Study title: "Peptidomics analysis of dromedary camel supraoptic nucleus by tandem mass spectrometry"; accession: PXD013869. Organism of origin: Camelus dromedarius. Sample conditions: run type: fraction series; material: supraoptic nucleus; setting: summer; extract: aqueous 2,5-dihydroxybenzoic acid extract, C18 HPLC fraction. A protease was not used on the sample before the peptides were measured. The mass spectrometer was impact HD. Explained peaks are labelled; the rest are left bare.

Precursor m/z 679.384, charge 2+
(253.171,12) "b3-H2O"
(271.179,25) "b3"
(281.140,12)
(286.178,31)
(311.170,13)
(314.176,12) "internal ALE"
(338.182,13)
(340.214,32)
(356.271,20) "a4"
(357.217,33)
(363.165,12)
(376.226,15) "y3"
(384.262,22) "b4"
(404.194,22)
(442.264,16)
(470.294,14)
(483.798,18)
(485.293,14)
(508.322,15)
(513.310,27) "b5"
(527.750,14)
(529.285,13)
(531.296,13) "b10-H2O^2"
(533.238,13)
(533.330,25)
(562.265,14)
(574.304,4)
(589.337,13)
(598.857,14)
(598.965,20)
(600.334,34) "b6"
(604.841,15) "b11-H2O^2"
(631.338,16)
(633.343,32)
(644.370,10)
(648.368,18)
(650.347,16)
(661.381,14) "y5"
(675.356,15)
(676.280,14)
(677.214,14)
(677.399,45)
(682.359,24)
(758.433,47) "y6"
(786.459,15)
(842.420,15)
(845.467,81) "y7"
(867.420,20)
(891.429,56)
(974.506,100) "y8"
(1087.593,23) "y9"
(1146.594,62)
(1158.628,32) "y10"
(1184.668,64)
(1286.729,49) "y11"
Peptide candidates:
1) AKALESPERPFL [almost certain]
Modifications: none
Theoretical neutral mass: 1356.7402 Da
Explained intensity: 40%
Bonds covered: 8 of 11
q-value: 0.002
Neutral mass: 1356.753 Da
Residues the ladder does not order: E8-R9, P10-L12